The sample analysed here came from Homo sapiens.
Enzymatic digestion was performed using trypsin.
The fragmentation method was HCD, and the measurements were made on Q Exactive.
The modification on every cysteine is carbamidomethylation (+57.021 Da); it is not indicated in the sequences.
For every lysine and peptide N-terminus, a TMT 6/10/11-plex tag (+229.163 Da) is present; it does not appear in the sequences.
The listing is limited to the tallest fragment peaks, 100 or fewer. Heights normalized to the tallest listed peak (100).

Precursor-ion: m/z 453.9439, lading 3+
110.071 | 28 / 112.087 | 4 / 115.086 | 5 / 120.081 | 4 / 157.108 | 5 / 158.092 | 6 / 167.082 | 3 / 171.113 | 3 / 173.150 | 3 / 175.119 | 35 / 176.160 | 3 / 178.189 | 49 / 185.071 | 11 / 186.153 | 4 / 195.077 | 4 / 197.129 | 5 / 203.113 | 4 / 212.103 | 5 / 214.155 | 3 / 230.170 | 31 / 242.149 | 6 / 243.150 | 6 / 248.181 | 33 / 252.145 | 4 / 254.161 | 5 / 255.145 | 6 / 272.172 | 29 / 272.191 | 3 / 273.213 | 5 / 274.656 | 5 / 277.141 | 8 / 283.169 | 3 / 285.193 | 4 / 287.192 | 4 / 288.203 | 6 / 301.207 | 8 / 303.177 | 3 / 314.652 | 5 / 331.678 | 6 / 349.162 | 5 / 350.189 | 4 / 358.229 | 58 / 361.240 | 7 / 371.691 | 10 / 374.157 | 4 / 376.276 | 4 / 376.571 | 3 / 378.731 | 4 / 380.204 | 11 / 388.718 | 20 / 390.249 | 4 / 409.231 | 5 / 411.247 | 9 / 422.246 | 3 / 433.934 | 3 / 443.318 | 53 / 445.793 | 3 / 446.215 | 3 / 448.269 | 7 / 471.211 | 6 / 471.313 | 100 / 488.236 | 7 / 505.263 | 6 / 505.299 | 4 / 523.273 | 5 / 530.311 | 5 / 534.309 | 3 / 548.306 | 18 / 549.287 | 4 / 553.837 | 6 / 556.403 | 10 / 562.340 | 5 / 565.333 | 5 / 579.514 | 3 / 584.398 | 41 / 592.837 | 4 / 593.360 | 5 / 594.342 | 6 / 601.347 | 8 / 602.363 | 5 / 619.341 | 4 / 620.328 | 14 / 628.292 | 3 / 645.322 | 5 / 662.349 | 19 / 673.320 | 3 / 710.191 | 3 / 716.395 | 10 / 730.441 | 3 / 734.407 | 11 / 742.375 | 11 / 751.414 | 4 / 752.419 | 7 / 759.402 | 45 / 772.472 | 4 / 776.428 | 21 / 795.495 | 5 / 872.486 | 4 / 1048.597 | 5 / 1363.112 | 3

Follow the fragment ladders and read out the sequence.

The 3+ precursor ion, m/z 453.9439, has neutral mass 1358.810 Da.

Stepping through the y ions from the C-terminus, beginning from water plus a proton (19.018):
y1 175.119: +156.101 = R
y2 272.172: +97.053 = P
y4 565.333: +293.161 = possibly H + R (order not shown)
y6 776.428: +211.095 = possibly N + P (order not shown)
From the last y ion to the intact peptide (MH+): 583.39 = unidentified residues

b series, N-terminal residue first, counted from a proton (1.007):
b1 301.207: +300.200 = A with the terminal +229.16
b2 358.229: +57.022 = G
b3 471.313: +113.084 = L/I
b4 584.398: +113.085 = L/I
b6 795.495: +211.097 = possibly N + P (order not shown)

What the steps support is AGLL(211.097 Da)(293.161 Da)PR; they leave the rest open. I and L are not distinguished.

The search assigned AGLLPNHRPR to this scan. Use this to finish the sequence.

211.097 = PN (calculated 211.096)
293.161 = HR (calculated 293.160)
Calculated mass 1358.810 Da; observed 1358.810 Da.

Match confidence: 0.99
Assignments:
- imm(H), 110.071
- imm(R-NH3), 112.087
- y1-H2O, 157.108
- y1-NH3, 158.092
- int(GL), 171.113
- y1, 175.119
- int(PN), 212.103
- intact tag, 230.170
- y2-H2O, 254.161
- y2-NH3, 255.145
- y2, 272.172
- a1, 273.213
- y4-NH3++, 274.656
- y4++, 283.169
- b1, 301.207
- y5-NH3++, 331.678
- int(PNH), 349.162
- b2, 358.229
- y6-NH3++, 380.204
- y6++, 388.718
- y3-NH3, 411.247
- a3, 443.318
- p-NH3+++, 448.269
- b3, 471.313
- int(PNHR), 505.263
- y9++, 530.311
- y4-NH3, 548.306
- a4, 556.403
- y4, 565.333
- b4, 584.398
- b9++, 593.360
- y5-NH3, 662.349
- y6-NH3, 759.402
- y6, 776.428
- b6, 795.495
- y7-NH3, 872.486